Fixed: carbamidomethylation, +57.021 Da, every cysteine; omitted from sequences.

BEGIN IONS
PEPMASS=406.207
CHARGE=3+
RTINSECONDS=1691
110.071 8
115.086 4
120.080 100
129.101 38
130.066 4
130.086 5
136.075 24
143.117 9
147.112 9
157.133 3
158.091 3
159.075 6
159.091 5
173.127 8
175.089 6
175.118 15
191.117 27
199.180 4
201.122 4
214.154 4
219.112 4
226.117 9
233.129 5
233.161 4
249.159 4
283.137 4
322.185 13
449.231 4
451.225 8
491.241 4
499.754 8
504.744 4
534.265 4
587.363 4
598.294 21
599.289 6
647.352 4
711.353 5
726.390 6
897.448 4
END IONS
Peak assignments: 175.118 y1, 322.185 y2, 451.225 y3, 226.117 y3++, 598.294 y4, 726.390 y5, 897.448 y7, 449.231 y7++, 499.754 y8++, 219.112 b2, 158.091 y1-NH3, 491.241 y8-NH3++, 191.117 a2, 159.075 internal-TG, 120.080 imm(F)
Interpretation: AFTGNKFEFR
ID confidence: very high, 99%
Alternatives: nothing close
Modifications: none
Calculated monoisotopic mass: 1215.6037 Da
Intensity explained: 57%
Backbone bonds with an ion: 7 of 9
Neutral mass: 1215.599 Da
Residues whose order the peaks leave open: A1-F2, G4-N5

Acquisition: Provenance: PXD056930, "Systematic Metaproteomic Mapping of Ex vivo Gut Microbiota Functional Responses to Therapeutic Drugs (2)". Enzyme: trypsin. The fragmentation method was HCD, and the measurements were made on Orbitrap Exploris 480.